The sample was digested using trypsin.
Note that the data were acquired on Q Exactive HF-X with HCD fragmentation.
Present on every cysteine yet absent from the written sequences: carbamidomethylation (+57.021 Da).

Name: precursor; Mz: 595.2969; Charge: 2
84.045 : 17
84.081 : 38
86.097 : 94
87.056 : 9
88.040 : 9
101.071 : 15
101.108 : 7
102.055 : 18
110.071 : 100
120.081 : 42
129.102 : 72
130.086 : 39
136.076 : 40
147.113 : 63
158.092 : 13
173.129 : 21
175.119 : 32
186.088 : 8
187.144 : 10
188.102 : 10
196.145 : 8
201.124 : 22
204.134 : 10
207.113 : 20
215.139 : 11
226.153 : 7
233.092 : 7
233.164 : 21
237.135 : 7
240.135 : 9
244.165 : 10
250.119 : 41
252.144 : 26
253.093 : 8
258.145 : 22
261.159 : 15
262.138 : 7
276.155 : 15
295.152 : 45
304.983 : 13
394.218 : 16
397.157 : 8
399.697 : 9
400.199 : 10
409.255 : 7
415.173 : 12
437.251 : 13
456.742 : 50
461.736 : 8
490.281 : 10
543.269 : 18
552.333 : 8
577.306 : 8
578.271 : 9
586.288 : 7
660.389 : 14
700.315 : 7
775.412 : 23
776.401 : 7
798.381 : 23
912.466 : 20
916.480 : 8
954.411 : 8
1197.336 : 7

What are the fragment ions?
147.11 y1 | 276.16 y2 | 490.28 y4 | 660.39 y6 | 775.41 y7 | 912.47 y8 | 456.74 y8++ | 415.17 b3 | 700.32 b6 | 129.10 y1-H2O | 130.09 y1-NH3 | 258.15 y2-H2O | 397.16 b3-H2O | 87.06 a1 | 250.12 a2 | 586.29 precursor-H2O++ | 187.14 LT-CO internal | 215.14 LT internal | 253.09 HN(deam) internal | 84.05 immonium E-H2O | 84.08 immonium K-NH3 | 86.10 immonium L/I | 101.11 immonium K | 102.06 immonium E | 110.07 immonium H | 136.08 immonium Y

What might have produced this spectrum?
1) NYHN(deam)GLTLEK - almost certain, 99%

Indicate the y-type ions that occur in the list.
y1, y2, y4, y6, y7 and y8.